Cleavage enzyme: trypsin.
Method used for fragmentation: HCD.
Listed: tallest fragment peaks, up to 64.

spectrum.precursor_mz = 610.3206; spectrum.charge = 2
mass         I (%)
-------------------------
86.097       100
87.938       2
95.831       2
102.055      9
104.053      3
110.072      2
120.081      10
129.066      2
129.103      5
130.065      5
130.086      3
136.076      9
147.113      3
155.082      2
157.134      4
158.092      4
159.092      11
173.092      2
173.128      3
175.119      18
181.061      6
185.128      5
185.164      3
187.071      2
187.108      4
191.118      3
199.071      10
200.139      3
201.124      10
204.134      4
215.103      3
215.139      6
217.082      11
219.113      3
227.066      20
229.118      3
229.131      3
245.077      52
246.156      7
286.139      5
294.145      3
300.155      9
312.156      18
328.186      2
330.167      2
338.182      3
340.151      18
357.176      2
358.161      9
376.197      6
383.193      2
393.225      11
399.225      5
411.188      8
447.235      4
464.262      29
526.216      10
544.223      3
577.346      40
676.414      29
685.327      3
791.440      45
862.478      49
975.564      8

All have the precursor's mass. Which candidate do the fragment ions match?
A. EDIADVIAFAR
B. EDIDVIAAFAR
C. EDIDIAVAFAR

A

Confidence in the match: 99%
Fragment annotation: 86.097 [imm(L/I)]; 245.077 [b2]; 862.478 [y8]; 791.440 [y7]; 577.346 [y5]; 676.414 [y6]; 464.262 [y4]; 227.066 [b2-H2O]; 175.119 [y1]; 340.151 [b3-H2O]; 393.225 [y3]; 217.082 [a2]; 201.124 [int DI-CO]; 526.216 [b5-H2O]; 120.081 [imm(F)]; 102.055 [a1]; 300.155 [int DIA]; 358.161 [b3]; 411.188 [b4-H2O]; 975.564 [y9]; 246.156 [y2]; 376.197 [y3-NH3]; 185.128 [int IA]; 399.225 [int IADV]; 286.139 [int ADV]; 187.108 [int DV-CO]; 447.235 [y4-NH3]; 158.092 [y1-NH3]; 157.134 [int IA-CO]; 215.103 [int DV]; 229.118 [int DI]; 229.131 [y2-NH3]; 219.113 [int AF]; 544.223 [b5]; 191.118 [int AF-CO]; 328.186 [int DVI]; 330.167 [a3]; 187.071 [int AD]